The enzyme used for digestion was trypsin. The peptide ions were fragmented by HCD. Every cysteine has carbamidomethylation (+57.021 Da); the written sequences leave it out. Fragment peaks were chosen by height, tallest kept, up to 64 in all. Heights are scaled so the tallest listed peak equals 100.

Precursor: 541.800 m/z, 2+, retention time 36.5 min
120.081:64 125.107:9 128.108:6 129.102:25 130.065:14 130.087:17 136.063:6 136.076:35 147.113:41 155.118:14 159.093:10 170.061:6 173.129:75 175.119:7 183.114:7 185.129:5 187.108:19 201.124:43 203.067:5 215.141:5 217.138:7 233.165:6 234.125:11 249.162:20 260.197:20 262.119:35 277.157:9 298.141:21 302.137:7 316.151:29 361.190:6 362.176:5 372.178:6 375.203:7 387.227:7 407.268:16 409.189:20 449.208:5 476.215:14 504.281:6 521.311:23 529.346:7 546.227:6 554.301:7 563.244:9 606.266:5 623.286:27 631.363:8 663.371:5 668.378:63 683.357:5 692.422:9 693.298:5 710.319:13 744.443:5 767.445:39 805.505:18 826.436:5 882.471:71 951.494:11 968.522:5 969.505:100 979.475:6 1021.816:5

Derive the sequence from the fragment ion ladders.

A precursor at m/z 541.800 with charge 2+ means a neutral mass of 1081.585 Da.

From the C-terminus, the y series, with water plus one proton (19.018) as its origin:
y1 147.113: +128.095 = K
y2 260.197: +113.084 = L/I
y3 407.268: +147.071 = F
y4 521.311: +114.043 = N
y5 668.378: +147.067 = F
y6 767.445: +99.067 = V
y7 882.471: +115.026 = D
y8 969.505: +87.034 = S
Last y ion to MH+: 113.09 = L/I

b series, read from the N-terminus, starting from a proton (1.007):
b2 201.124: +200.117 = possibly L/I + S, or T + V
b3 316.151: +115.027 = D

Peptide: LSDVFNFIK | calculated mass: 1081.581 Da. Telling L from I takes more than these masses.

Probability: 0.99
Fragment annotation: 147.113: y(1), 260.197: y(2), 407.268: y(3), 521.311: y(4), 668.378: y(5), 767.445: y(6), 882.471: y(7), 969.505: y(8), 201.124: b(2), 316.151: b(3), 129.102: y(1)-H2O, 130.087: y(1)-NH3, 504.281: y(4)-NH3, 951.494: y(8)-H2O, 183.114: b(2)-H2O, 298.141: b(3)-H2O, 173.129: a(2), 203.067: int(SD), 234.125: int(FN-CO), 262.119: int(FN), 302.137: int(SDV), 361.190: int(VFN), 375.203: int(NFI), 409.189: int(FNF), 476.215: int(DVFN), 120.081: imm. F